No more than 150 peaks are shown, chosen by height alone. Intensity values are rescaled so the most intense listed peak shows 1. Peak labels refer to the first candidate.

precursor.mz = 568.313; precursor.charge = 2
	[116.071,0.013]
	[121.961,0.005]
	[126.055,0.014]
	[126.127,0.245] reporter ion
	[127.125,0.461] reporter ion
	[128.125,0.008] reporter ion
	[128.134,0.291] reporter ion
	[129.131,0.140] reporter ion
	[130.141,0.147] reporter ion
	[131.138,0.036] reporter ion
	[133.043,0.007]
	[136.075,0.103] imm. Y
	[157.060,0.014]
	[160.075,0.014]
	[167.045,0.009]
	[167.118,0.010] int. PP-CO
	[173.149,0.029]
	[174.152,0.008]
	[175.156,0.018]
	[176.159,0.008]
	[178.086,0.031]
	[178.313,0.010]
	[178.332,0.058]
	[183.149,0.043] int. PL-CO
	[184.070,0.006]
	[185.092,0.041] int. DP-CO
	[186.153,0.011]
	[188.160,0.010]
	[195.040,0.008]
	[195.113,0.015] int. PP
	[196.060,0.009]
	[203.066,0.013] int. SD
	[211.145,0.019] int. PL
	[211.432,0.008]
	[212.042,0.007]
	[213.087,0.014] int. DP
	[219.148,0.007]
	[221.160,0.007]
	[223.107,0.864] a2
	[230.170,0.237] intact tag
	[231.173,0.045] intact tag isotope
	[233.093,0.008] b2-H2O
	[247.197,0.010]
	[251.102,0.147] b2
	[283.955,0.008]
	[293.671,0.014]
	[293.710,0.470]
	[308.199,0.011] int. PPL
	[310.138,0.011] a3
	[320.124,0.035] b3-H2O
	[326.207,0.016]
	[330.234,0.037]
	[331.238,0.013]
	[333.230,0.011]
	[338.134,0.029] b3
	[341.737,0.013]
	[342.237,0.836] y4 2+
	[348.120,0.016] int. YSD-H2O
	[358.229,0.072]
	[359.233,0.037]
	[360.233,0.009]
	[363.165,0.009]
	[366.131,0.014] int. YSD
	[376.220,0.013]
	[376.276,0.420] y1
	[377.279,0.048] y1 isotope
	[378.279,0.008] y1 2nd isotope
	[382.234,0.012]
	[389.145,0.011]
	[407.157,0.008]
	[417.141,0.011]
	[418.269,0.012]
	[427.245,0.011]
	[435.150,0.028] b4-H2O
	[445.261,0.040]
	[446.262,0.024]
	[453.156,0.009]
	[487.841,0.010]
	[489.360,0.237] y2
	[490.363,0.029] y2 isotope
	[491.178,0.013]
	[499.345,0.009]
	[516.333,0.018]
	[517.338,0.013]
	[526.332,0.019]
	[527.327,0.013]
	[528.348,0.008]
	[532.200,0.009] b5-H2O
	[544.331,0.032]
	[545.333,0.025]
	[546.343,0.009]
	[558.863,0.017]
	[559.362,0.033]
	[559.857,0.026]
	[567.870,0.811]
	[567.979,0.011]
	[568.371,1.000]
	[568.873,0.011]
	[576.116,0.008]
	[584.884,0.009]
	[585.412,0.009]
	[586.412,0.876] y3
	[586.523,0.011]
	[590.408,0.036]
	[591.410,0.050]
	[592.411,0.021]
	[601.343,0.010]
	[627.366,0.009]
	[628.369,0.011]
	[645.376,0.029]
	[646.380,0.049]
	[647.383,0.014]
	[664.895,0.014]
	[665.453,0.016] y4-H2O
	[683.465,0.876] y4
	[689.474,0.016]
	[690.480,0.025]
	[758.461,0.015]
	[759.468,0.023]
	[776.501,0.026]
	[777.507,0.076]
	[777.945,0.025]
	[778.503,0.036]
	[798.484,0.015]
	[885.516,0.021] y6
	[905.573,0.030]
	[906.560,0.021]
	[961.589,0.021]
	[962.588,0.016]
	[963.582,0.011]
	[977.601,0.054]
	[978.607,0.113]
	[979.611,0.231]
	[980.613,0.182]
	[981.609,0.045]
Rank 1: SYSDPPLK[+229.1629]
Probability: 0.99
PTMs: a TMT 6/10/11-plex tag on K8 | Formula: C49[13C]4H83N10[15N]O16 | Species: Homo sapiens | Precursor neutral mass: 1134.611 Da | Order not shown by the fragments: S1-Y2

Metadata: Material from Homo sapiens was analysed. Sample conditions: material: cultured cells. Digestion of the proteins employed trypsin. Instrument and fragmentation method: Orbitrap Fusion Lumos, HCD.